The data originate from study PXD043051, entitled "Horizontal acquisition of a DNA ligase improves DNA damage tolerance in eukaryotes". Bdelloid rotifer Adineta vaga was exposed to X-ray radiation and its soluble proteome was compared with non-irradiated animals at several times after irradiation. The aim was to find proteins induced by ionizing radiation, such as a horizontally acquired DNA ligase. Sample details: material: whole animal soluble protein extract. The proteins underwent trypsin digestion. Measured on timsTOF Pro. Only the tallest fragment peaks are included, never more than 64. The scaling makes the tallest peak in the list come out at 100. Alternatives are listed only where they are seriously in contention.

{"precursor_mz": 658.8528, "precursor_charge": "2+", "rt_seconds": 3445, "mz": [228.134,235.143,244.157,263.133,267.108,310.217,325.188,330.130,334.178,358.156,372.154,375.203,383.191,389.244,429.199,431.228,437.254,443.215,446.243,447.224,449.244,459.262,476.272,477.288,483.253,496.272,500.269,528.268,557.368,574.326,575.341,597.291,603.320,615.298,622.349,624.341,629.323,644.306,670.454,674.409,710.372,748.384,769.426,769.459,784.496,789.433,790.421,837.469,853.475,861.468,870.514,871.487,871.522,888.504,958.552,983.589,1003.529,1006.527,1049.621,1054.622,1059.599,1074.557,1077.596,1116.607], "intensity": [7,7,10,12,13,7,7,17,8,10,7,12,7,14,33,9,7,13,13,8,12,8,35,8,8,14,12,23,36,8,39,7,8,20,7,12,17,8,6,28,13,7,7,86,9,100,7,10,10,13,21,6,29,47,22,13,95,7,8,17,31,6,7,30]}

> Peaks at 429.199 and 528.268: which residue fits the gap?
gap=99.069; residue=valine (V); residue mass=99.068

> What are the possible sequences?
AEIDVDVVSIEK (confidence 0.99)

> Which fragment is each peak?
789.43  y7
1003.53  y9
888.50  y8
575.34  y5
476.27  y4
429.20  b4
1116.61  y10
674.41  y6
528.27  b5
330.13  internal DVD
389.24  y3
443.22  internal IDVD
500.27  a5
871.49  y8-NH3

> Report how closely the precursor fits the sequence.
Theory gives m/z 658.8508; the error is then +3.0 ppm.